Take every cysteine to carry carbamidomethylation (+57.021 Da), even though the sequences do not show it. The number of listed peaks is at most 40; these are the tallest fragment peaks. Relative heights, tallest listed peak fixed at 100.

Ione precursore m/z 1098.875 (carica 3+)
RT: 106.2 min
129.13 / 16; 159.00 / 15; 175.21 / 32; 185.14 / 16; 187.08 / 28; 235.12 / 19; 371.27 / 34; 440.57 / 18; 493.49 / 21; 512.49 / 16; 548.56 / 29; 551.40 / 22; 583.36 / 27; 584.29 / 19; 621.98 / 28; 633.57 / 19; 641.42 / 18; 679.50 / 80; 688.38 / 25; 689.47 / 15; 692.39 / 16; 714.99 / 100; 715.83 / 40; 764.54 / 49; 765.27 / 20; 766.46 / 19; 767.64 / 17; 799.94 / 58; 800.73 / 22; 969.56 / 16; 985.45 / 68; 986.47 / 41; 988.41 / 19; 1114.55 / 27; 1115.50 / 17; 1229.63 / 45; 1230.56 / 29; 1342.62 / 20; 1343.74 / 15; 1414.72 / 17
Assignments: 175.21 y1 +R; 551.40 y4 +NYV; 688.38 y5 +H; 985.45 y8 +PAE; 493.49 y8^2+; 1114.55 y9 +E; 1229.63 y10 +D; 1342.62 y11 +L; 969.56 y18^2+; 187.08 b2 +DA; 621.98 b11^2+; 679.50 b12^2+ +D; 714.99 b13^2+ +A; 764.54 b14^2+ +V; 799.94 b15^2+ +A; 986.47 y8 isotope; 1115.50 y9 isotope; 1230.56 y10 isotope; 1343.74 y11 isotope
Possible sequences:
* DAFPHVVTM[+15.9949]LDDAVALVAALDEPAEHNYVR | good, 90%
Molecular formula: C146H224N38O47S | Calculated mass: 3293.6027 Da | Measured neutral mass: 3293.603 Da

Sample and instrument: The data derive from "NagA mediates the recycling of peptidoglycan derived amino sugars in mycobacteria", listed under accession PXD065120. The sample was obtained from Mycolicibacterium smegmatis. Digested with trypsin. Measurements were performed with Orbitrap Fusion as the instrument. Fragment masses are of low resolution, good to about 0.5 m/z.